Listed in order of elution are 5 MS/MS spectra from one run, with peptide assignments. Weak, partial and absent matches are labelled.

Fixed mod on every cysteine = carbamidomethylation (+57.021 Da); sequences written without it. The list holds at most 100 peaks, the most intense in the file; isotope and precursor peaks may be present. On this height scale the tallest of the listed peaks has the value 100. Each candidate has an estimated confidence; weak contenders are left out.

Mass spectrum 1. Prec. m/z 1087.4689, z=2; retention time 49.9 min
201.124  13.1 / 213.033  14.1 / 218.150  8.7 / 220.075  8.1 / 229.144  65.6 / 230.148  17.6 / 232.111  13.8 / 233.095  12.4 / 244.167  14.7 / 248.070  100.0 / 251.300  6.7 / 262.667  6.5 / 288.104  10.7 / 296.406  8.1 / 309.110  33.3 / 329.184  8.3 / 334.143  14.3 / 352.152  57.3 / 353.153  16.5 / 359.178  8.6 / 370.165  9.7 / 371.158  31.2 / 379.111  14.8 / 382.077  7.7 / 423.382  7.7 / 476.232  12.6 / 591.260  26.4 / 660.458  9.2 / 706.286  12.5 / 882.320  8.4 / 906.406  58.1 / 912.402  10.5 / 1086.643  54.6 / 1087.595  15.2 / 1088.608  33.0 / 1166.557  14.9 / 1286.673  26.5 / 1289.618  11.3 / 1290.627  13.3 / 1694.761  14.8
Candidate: SCMTPASDGTFISIDDEEAK [90%]
Precursor error: +1.9 ppm
Annotated peaks:
201.124,y2-NH3+
218.150,y2+
220.075,a2+
233.095,int(MT)
248.070,b2+
329.184,y3-H2O+
371.158,int(PASD)
379.111,b3+
476.232,y4+
591.260,y5+
706.286,y6+
906.406,y8+
1166.557,y10+
1694.761,y16+

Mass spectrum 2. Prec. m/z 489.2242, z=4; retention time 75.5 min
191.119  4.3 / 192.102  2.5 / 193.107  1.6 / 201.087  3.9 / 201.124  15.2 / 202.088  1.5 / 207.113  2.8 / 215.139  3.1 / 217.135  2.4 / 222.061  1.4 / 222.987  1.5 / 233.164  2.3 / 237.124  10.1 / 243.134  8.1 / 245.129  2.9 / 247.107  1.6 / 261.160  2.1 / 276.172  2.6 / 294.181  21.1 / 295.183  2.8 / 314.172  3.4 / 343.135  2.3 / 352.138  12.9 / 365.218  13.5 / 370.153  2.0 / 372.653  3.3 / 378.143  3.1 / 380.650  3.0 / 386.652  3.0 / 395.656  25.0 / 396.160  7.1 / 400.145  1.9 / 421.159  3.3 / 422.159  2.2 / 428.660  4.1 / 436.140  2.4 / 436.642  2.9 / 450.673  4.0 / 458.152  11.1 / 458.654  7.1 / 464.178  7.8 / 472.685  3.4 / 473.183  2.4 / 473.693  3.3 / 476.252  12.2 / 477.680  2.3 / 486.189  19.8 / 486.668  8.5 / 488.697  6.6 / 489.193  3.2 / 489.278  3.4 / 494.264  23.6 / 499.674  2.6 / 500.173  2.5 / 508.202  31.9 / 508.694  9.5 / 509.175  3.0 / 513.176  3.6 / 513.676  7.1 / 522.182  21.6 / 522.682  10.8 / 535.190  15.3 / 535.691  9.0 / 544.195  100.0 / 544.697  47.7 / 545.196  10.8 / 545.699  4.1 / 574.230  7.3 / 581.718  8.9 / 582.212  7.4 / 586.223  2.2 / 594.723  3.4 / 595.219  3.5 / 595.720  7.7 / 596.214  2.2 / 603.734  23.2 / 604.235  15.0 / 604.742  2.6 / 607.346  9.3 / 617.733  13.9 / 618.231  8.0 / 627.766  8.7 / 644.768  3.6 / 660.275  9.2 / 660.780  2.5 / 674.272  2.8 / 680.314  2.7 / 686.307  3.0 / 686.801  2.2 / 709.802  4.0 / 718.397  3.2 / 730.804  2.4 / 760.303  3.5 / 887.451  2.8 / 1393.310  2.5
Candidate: ATYTQTHMDFIIEAFK with a calcium ion in place of two protons (+37.947 Da) (unlocalised) [40%]
Annotated peaks:
276.172,y2-H2O+
294.181,y2+
295.183,y2+ 13C
314.172,int(IEA)
365.218,y3+
370.153,int(THM)
476.252,y4-H2O+
494.264,y4+
535.190,b9-H2O++
535.691,b9-H2O++ 13C
544.195,b9++
544.697,b9++ 13C
545.196,b9++ 13C2
545.699,b9++ 13C3
607.346,y5+
617.733,b10++
618.231,b10++ 13C
674.272,b11++
686.307,y11-H2O++

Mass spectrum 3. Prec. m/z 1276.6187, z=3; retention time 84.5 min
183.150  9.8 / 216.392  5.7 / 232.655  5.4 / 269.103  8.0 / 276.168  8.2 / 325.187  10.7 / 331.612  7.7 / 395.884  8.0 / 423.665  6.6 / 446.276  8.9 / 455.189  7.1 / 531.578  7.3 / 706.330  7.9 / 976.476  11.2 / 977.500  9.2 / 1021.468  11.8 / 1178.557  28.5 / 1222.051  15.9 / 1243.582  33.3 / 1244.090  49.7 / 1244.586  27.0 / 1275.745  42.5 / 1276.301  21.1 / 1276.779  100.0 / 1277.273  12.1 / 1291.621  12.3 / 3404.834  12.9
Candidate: MHWQTHTVFNQPIPLNNSNLYLSDGALCEAVTR with an M+1 precursor [30%]; else MHWQTHTVFNQPIPLNNSN(+0.98)LYLSDGALCEAVTR [20%]; else MHWQTHTVFN(+0.98)QPIPLNNSNLYLSDGALCEAVTR [15%]; else MHWQTHTVFNQPIPLN(+0.98)NSNLYLSDGALCEAVTR [10%]
Annotated peaks under the best match:
269.103,b2+
276.168,y2+
325.187,int(PLN)
446.276,y4+
455.189,b3+
976.476,y9+
1021.468,b8+
1178.557,y11+
1291.621,y12+

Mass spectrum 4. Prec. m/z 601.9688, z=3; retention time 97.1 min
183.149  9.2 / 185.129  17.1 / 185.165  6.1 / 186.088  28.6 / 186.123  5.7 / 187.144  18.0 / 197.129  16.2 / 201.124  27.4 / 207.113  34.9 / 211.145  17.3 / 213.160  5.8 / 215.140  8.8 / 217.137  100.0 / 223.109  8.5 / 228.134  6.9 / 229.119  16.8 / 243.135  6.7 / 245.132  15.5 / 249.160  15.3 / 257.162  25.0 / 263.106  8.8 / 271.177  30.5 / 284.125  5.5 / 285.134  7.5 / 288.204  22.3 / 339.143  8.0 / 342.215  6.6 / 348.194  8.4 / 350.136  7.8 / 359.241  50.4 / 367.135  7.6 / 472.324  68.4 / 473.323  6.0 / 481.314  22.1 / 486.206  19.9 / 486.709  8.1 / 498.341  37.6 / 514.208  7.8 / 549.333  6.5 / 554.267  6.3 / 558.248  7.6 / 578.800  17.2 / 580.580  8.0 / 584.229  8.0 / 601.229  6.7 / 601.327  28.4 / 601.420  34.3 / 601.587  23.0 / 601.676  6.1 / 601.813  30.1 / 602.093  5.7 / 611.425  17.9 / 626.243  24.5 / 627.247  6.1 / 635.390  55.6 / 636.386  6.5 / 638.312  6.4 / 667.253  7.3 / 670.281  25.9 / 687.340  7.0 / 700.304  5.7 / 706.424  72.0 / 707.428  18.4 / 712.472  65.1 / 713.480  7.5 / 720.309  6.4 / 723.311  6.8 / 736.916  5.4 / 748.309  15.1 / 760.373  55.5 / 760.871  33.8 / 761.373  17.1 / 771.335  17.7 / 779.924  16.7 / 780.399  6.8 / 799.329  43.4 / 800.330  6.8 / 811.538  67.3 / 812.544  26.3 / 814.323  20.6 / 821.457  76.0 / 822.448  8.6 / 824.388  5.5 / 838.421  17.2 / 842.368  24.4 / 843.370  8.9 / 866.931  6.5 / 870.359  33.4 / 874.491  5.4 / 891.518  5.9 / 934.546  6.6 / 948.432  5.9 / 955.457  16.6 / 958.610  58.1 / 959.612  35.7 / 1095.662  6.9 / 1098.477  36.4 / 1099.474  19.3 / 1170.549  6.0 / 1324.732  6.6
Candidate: AGGVFTDEAIDAYIALR with a sodium ion in place of a proton (+21.982 Da) (unlocalised) [90%]
Annotated peaks:
186.088,b3+
271.177,y2-NH3+
288.204,y2+
342.215,y3-NH3+
348.194,int(VFT)
350.136,int(DAY)
359.241,y3+
472.324,y4+
635.390,y5+
670.281,b7+
706.424,y6+
707.428,y6+ 13C
760.373,y13++
760.871,y13++ 13C
761.373,y13++ 13C2
771.335,a8+
799.329,b8+
800.330,b8+ 13C
821.457,y7+
838.421,y15++
842.368,a9+
843.370,a9+ 13C
866.931,y16++
870.359,b9+
934.546,y8+
1098.477,b11+
1099.474,b11+ 13C

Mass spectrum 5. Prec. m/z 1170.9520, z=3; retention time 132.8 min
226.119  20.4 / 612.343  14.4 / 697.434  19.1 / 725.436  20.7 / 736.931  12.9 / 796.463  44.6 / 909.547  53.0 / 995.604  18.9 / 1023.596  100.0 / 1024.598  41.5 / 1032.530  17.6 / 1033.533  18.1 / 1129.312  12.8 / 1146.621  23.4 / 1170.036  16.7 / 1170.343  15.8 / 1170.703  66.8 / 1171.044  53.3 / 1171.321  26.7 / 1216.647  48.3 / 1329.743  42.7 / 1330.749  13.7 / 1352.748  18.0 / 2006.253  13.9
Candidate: RAEIAAIALNPQMPDFNNTILALEQSGELLTR with an M+1 precursor [60%]; else RAEIAAIALNPQMPDFNN(+0.98)TILALEQSGELLTR [15%]; else RAEIAAIALNPQMPDFN(+0.98)NTILALEQSGELLTR [15%]
Annotated peaks under the best match:
226.119,int(PQ)
612.343,b6+
697.434,a7+
725.436,b7+
796.463,b8+
909.547,b9+
1023.596,b10+
1024.598,b10+ 13C
1032.530,y9+
1033.533,y9+ 13C
1216.647,y11+
1329.743,y12+
1330.749,y12+ 13C

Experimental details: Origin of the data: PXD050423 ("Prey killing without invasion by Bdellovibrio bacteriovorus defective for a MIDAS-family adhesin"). Sample conditions: organism: Escherichia coli prey with Bdellovibrio bacteriovorus predator; strain: B. bacteriovorus HD100 Δbd0875 on E. coli S17-1; material: empty bdelloplasts enriched by Percoll gradient; genotype: predator deletion of bd0875 (MIDAS adhesin). Peptides were produced with trypsin as the protease. Measured on Q Exactive (HCD).